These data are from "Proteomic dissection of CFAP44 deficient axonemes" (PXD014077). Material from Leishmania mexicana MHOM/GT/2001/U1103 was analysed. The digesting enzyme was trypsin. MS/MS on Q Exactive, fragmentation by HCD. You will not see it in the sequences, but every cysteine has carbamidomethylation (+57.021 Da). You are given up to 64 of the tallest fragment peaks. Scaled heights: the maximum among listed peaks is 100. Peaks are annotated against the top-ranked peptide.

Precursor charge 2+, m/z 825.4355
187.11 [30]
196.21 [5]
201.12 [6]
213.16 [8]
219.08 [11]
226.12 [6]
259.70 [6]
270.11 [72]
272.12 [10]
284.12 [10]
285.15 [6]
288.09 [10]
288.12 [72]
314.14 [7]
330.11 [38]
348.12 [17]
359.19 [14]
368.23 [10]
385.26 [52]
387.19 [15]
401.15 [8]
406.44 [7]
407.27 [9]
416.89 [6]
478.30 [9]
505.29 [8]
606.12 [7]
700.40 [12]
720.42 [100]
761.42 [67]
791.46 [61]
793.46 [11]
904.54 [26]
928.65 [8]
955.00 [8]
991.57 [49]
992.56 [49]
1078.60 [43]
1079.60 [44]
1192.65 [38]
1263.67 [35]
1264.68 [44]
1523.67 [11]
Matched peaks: 720.42 = y6 | 288.12 = b3 | 270.11 = b3-18 | 791.46 = y7 | 385.26 = y3 | 992.56 = y9 isotope | 991.57 = y9 | 1079.60 = y10 isotope | 1264.68 = y12 isotope | 1078.60 = y10 | 1192.65 = y11 | 1263.67 = y12 | 904.54 = y8 | 387.19 = b4 | 359.19 = a4 | 368.23 = y3-17 | 505.29 = y4-17 | 201.12 = SL internal
Peptide call: ATDVANSSLAPTHPIR, 99%
Modified residues: none | Elemental formula: C70H116N22O24 | Calculated monoisotopic mass: 1648.8533 Da | Matched intensity: 69% | Bond coverage: 9 of 15 | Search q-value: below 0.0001 | From protein: 14-3-3 protein-like protein (LMXM_36_3210, E9AT99) | Taxon: Leishmania mexicana